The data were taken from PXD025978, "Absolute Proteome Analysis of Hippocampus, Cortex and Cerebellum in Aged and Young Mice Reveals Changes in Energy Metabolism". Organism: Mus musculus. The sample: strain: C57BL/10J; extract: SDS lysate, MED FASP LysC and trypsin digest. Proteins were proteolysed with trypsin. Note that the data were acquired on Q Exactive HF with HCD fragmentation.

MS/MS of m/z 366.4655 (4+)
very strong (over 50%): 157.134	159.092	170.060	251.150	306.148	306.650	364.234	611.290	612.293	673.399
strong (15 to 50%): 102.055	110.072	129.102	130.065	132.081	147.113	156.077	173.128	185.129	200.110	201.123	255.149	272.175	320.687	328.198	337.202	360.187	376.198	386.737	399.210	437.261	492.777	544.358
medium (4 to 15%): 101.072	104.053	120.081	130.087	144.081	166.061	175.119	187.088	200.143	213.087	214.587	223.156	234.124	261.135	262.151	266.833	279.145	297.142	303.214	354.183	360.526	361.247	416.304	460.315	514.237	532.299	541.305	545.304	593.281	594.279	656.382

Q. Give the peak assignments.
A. 147.113 y1 | 303.214 y2 | 544.358 y4 | 673.399 y5 | 337.202 y5++ | 386.737 y6++ | 437.261 y7++ | 251.150 b2 | 364.234 b3 | 129.102 y1-H2O | 130.087 y1-NH3 | 328.198 y5-H2O++ | 492.777 y8-H2O++ | 541.305 y9-H2O++ | 223.156 a2 | 101.072 imm Q | 102.055 imm E | 110.072 imm H

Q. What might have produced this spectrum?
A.
1. IHLPETVEQLRK (prob. 0.99)

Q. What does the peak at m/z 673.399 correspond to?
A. For m/z 673.399, the assignment is y5: the last 5 residues (EQLRK), charge 1+.

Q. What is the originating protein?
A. Peripheral plasma membrane protein CASK (Cask, O70589), residues 286 to 297.

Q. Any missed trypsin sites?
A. 1 missed: after R11.